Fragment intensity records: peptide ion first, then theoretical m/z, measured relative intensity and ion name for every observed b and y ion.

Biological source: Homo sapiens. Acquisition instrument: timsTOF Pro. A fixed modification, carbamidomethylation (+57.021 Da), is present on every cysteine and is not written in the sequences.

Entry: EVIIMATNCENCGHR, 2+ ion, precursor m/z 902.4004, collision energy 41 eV
342.202	31	b3
455.286	54	b4
586.327	68	b5
643.273	68	y5
657.364	81	b6
758.412	39	b7
772.315	68	y6
872.455	37	b8
932.346	40	y7
1046.389	36	y8
1147.437	36	y9
1218.474	100	y10
1349.514	23	y11

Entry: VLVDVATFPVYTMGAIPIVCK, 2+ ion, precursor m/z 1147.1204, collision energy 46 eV
427.255	55	b4
526.324	86	b5
597.361	99	b6
616.349	88	y5
698.408	100	b7
729.433	68	y6
800.470	89	y7
845.477	64	b8
857.491	63	y8
942.529	8	b9
1089.579	61	y10
1204.661	72	b11
1448.764	67	y13
1595.832	54	y14

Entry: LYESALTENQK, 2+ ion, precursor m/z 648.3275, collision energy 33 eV
277.155	42	b2
389.214	54	y3
406.197	60	b3
518.257	96	y4
564.266	55	b5
619.305	100	y5
732.389	96	y6
803.426	80	y7
890.458	26	y8
1019.500	93	y9
1182.564	55	y10

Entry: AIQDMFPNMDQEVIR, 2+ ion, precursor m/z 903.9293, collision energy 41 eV
313.187	45	b3
387.271	35	y3
428.214	49	b4
516.314	53	y4
559.254	34	b5
644.373	39	y5
706.323	83	b6
759.400	43	y6
803.376	50	b7
890.440	100	y7
917.419	33	b8
1004.483	30	y8
1101.536	38	y9
1248.604	27	y10
1379.645	24	y11
1622.730	23	y13

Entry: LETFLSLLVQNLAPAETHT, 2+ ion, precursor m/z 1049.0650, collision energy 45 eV
257.124	90	y2
491.250	47	b4
558.252	54	y5
604.334	19	b5
655.305	100	y6
691.366	33	b6
726.342	87	y7
804.450	59	b7
839.426	34	y8
917.534	36	b8
953.469	32	y9
1016.603	55	b9
1081.527	52	y10
1144.661	30	b10
1180.596	32	y11
1258.704	36	b11
1406.764	41	y13
1442.825	5	b13
1493.796	31	y14

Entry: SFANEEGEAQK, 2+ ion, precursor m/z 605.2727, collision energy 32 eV
306.145	78	b3
346.208	57	y3
420.188	61	b4
475.251	60	y4
532.273	45	y5
549.230	100	b5
661.315	38	y6
790.358	92	y7
864.337	44	b8
904.401	47	y8
935.374	58	b9
975.438	58	y9